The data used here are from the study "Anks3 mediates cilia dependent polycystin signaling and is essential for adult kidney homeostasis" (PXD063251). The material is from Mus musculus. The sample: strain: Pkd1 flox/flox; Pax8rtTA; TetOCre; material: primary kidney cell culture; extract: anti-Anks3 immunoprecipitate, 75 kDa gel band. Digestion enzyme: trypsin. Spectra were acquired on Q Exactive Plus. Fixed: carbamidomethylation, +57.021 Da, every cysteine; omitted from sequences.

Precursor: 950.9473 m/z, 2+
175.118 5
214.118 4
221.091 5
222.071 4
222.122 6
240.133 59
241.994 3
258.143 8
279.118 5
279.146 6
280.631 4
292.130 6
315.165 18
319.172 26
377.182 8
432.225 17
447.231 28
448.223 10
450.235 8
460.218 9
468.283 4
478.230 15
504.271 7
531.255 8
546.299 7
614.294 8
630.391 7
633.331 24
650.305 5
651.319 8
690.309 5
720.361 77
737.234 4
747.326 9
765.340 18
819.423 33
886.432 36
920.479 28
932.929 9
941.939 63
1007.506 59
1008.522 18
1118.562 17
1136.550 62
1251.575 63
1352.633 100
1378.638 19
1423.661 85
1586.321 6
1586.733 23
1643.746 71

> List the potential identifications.
EKGYATDESTVSSVQGSR
Reliability: very strong

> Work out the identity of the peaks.
1352.633: y13+; 1423.661: y14+; 720.361: y7+; 1643.746: y16+; 941.939: precursor-H2O++; 1251.575: y12+; 1136.550: y11+; 1007.506: y10+; 240.133: b2-H2O+; 886.432: y17++; 819.423: y8+; 920.479: y9+; 447.231: y4+; 319.172: y3+; 633.331: y6+; 1586.733: y15+; 315.165: b3+; 765.340: b7+; 478.230: b4+; 747.326: b7-H2O+; 460.218: b4-H2O+; 450.235: a4+; 531.255: b5-H2O+; 258.143: b2+; 546.299: y5+; 292.130: GYA internal; 221.091: GY internal; 650.305: b6+; 175.118: y1+